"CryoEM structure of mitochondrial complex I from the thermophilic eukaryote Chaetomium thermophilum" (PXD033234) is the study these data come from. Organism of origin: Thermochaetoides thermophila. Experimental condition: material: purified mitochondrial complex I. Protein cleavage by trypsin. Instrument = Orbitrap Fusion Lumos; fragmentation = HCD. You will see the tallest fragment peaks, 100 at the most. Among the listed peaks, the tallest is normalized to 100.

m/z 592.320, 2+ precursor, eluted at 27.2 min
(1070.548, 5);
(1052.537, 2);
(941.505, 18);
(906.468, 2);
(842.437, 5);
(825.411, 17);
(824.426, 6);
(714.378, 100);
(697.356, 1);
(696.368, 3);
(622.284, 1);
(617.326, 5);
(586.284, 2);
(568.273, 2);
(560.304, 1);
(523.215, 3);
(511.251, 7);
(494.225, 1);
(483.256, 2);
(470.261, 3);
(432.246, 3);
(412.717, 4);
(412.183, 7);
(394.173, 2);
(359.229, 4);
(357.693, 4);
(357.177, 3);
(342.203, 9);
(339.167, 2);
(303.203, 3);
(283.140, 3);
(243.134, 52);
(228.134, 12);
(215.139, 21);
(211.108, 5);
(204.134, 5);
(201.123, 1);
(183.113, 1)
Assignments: y(2) = 204.134 | y(3) = 303.203 | y(4) = 432.246 | y(5) = 560.304 | y(6) = 617.326 | y(7) = 714.378 | y(7) 2+ = 357.693 | y(8) = 842.437 | y(9) = 941.505 | y(10) = 1070.548 | b(2) = 243.134 | b(3) = 342.203 | b(4) = 470.261 | y(7)-H2O = 696.368 | y(7)-NH3 = 697.356 | y(8)-H2O = 824.426 | y(8)-NH3 = 825.411 | y(8)-H2O 2+ = 412.717 | y(10)-H2O = 1052.537 | a(2) = 215.139 | internal VQ = 228.134 | internal QPG = 283.140 | internal EVQ-H2O = 339.167 | internal EVQ = 357.177 | internal PGQE = 412.183 | internal PGQEV = 511.251 | internal PGQEVG = 568.273
Potential peptides: {"IEVQPGQEVGK": "99%"}
PTMs: none
Formula: C51H86N14O18
Calculated monoisotopic mass: 1182.6245 Da
Explained intensity: 93%
Bond coverage: 9 of 10
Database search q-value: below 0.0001
Source protein: Acetyl-CoA hydrolase (CTHT_0015140, G0S1X1)
Protein positions: 1337-1347
Species: Chaetomium thermophilum
Precursor neutral mass: 1182.625 Da
Order taken from the database: G10-K11